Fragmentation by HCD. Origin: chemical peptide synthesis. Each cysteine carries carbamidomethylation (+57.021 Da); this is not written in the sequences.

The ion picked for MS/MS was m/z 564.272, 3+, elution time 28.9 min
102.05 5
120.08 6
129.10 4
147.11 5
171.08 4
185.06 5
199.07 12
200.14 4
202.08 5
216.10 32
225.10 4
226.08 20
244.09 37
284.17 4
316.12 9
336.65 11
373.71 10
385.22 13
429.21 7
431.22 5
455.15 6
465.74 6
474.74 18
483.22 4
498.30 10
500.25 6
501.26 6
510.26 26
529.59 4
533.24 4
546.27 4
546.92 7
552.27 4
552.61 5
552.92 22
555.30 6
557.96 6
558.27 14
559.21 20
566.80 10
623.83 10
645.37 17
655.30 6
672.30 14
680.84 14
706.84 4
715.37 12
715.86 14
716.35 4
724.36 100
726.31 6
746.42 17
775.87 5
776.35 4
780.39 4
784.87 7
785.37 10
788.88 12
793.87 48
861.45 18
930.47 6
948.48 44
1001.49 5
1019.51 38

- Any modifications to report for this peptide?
  The answer is no.

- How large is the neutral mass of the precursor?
  Neutral mass: 1689.794 Da; formula: (m/z − 1.00728) × 3.

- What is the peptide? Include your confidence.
  NESNNLASDTFITHK
Conf.: 0.99

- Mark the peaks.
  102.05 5 imm(E)
120.08 6 imm(F)
129.10 4 y1-H2O
147.11 5 y1
171.08 4 unassigned
185.06 5 unassigned
199.07 12 unassigned
200.14 4 unassigned
202.08 5 int. SN
216.10 32 a2
225.10 4 unassigned
226.08 20 b2-H2O
244.09 37 b2
284.17 4 y2
316.12 9 int. SNN
336.65 11 unassigned
373.71 10 y6 2+
385.22 13 y3
429.21 7 int. SNNL
431.22 5 y7 2+
455.15 6 unassigned
465.74 6 y8-H2O 2+
474.74 18 y8 2+
483.22 4 unassigned
498.30 10 y4
500.25 6 unassigned
501.26 6 y9-H2O 2+
510.26 26 y9 2+
529.59 4 unassigned
533.24 4 unassigned
546.27 4 unassigned
546.92 7 unassigned
552.27 4 unassigned
552.61 5 unassigned
552.92 22 unassigned
555.30 6 unassigned
557.96 6 unassigned
558.27 14 p-H2O 3+
559.21 20 b5
566.80 10 y10 2+
623.83 10 y11 2+
645.37 17 y5
655.30 6 unassigned
672.30 14 b6
680.84 14 y12 2+
706.84 4 unassigned
715.37 12 unassigned
715.86 14 y13-NH3 2+
716.35 4 unassigned
724.36 100 y13 2+
726.31 6 b7-NH3
746.42 17 y6
775.87 5 unassigned
776.35 4 unassigned
780.39 4 unassigned
784.87 7 unassigned
785.37 10 unassigned
788.88 12 y14 2+
793.87 48 unassigned
861.45 18 y7
930.47 6 y8-H2O
948.48 44 y8
1001.49 5 y9-H2O
1019.51 38 y9

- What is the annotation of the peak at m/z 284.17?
  That's y2 at m/z 284.17, in other words the last 2 residues (HK), charge 1+.

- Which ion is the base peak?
  m/z 724.36 is y13 2+: the last 13 residues (SNNLASDTFITHK), charge 2+.

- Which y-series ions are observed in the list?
  y1, y2, y3, y4, y5, y6, y7, y8, y9, y10, y11, y12, y13 and y14.

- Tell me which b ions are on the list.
  b2, b5 and b6.